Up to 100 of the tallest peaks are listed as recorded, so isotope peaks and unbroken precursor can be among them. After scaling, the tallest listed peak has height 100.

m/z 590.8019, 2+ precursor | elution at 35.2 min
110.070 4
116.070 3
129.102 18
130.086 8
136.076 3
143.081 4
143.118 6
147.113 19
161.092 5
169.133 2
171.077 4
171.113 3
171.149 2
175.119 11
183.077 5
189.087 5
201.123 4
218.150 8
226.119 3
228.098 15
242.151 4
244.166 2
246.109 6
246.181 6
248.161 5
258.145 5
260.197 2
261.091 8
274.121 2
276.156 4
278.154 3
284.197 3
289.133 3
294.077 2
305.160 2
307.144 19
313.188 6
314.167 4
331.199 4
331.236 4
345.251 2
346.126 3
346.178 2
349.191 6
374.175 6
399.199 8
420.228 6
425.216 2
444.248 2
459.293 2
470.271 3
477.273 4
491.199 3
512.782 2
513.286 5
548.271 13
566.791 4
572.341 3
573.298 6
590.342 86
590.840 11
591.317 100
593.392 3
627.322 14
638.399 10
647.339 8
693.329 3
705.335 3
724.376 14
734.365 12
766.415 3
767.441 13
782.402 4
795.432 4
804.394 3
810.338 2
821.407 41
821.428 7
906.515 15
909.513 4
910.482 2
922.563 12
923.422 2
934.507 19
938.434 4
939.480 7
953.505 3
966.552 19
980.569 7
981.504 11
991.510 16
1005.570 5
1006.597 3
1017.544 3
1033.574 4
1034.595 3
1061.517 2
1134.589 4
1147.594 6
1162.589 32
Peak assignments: y1 147.113, y2 248.161, y5 548.271, y6 647.339, y7 734.365, y8 821.407, y10 991.510, b2 189.087, b3 246.109, y1-H2O 129.102, y1-NH3 130.086, b2-H2O 171.077, b3-H2O 228.098, a2 161.092, GIS internal 258.145
Top hit: STGISSVGNETK via the M+1 peak, 90%
Mods: none | Chemical formula: C47H82N14O21 | Theoretical neutral mass: 1178.5779 Da | Cleavages seen: 8 of 11 | Measured neutral mass: 1179.589 Da (M+1 peak)

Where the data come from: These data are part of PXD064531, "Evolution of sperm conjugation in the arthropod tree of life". Sample details: organism: Cuerna striata; material: spermatostyles (pooled from several males); extract: SDS-PAGE gel slice, in-gel tryptic digest; fraction: gel slice 2. The peptides result from digestion with trypsin. Tandem mass spectra were obtained on Orbitrap Fusion Lumos.